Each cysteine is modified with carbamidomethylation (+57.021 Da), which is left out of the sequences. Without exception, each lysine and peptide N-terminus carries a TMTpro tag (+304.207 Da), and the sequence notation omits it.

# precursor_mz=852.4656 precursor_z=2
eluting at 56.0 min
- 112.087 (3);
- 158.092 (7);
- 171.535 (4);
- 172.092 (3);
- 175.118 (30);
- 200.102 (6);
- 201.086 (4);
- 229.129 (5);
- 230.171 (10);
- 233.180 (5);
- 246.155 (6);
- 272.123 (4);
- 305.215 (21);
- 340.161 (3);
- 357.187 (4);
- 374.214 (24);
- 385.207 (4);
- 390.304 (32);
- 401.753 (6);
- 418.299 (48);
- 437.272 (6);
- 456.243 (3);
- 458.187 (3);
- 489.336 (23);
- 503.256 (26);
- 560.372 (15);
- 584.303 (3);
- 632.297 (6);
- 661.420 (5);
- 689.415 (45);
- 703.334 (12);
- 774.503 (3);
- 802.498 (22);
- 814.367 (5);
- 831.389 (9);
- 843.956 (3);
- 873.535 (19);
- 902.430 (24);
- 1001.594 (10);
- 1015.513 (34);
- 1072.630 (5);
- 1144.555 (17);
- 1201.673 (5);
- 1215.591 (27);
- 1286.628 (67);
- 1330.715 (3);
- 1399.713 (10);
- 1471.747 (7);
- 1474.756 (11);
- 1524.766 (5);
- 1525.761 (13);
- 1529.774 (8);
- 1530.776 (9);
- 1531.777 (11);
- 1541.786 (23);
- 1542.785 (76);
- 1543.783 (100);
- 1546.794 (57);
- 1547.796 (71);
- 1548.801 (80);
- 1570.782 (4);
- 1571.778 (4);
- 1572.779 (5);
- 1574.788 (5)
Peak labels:
y1: 175.118
y2: 246.155
y3: 374.214
y4: 503.256
y5: 632.297
y6: 703.334
y7: 831.389
y8: 902.430
y9: 1015.513
y10: 1144.555
y11: 1215.591
y12: 1286.628
b1: 418.299
b2: 489.336
b3: 560.372
b4: 689.415
b5: 802.498
b6: 873.535
b7: 1001.594
b8: 1072.630
b9: 1201.673
b10: 1330.715
y1-NH3: 158.092
y2-NH3: 229.129
y3-NH3: 357.187
y7-NH3: 814.367
a1: 390.304
a4: 661.420
a5: 774.503
prec-NH3++: 843.956
int(AQ): 200.102
int(AE): 201.086
int(AAE): 272.123
int(AAEI): 385.207
int(QAEE): 458.187
R-NH3 immonium: 112.087
cleaved tag: 305.215
Call: IAAEIAQAEEQAR
Probability correct: 99%
PTMs: only the fixed ones
Molecular formula: C66[13C]7H123N19[15N]2O25
Calculated monoisotopic mass: 1702.9175 Da
Precursor error: -0.5 ppm
Matched intensity: 52%
Cleavages seen: 12 of 12
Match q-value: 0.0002
From protein: SWI/SNF-related matrix-associated actin-dependent regulator of chromatin subfamily E member 1 (SMARCE1, Q969G3)
Taxon: Homo sapiens
Order taken from the database: none

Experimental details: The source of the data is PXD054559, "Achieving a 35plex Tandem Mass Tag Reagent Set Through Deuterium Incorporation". The material is from Homo sapiens. Experimental condition: material: cells. Peptides were produced with trypsin as the protease. Precursor fragmentation: HCD.